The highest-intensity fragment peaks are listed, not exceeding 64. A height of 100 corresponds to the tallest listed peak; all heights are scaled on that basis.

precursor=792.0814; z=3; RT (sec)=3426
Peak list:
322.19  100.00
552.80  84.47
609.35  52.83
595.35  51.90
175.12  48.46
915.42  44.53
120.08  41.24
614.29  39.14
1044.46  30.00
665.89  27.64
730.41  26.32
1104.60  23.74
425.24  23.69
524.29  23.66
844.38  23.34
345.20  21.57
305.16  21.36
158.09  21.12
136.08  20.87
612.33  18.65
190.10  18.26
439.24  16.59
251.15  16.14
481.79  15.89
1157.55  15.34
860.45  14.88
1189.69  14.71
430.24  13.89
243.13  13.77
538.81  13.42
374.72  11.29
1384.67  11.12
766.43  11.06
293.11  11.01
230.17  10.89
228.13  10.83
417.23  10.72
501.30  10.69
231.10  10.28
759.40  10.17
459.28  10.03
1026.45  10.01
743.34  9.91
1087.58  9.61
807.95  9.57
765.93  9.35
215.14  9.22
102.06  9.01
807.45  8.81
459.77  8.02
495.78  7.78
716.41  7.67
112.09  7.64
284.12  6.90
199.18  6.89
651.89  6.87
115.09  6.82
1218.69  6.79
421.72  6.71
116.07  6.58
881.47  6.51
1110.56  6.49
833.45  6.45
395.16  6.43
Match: (+229.16)-DRQFTIGGLLEATEYEFR
Reliability: 99%
Elemental formula: C104[13C]4H165N26[15N]O33 | Share of listed intensity explained: 78% | Backbone bonds with an ion: 14 of 17 | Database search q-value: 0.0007 | Species: Mus musculus | Observed mass: 2373.222 Da | Residues the ladder does not order: Q3-T5, Y15-E16
Fragment annotation:
- y2, 322.19
- b8^2, 552.80
- b9^2, 609.35
- y1, 175.12
- y7, 915.42
- imm. F, 120.08
- y4, 614.29
- y8, 1044.46
- b10^2, 665.89
- b11^2, 730.41
- b8, 1104.60
- b7^2, 524.29
- y6, 844.38
- b1, 345.20
- y2-17, 305.16
- y1-17, 158.09
- imm. Y, 136.08
- b3-17, 612.33
- b5^2, 439.24
- b2^2, 251.15
- y9, 1157.55
- b5-17, 860.45
- b5-18^2, 430.24
- int LE, 243.13
- y12, 1384.67
- b12^2+i, 766.43
- int EY, 293.11
- cleaved tag, 230.17
- int IGG, 228.13
- b2, 501.30
- int TE, 231.10
- b4-17, 759.40
- y8-18, 1026.45
- y5, 743.34
- b8-17, 1087.58
- b13-18^2+i, 807.95
- b12^2, 765.93
- int TI, 215.14
- imm. E, 102.06
- b13-18^2, 807.45
- b6^2, 495.78
- imm. R-17, 112.09

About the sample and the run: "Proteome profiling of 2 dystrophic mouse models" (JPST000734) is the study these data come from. Species: Mus musculus. Recorded for this sample: strain: C57BL/6 background; material: tibialis anterior muscle; health: mixed: healthy and Duchenne muscular dystrophy models; time: 80 weeks of age; multiplexed genotypes: wild type, mdx, mdx52 (3 mice each); fraction: IEF fraction 43. Proteins were proteolysed with trypsin. The spectra come from Q Exactive, and fragmentation was by HCD.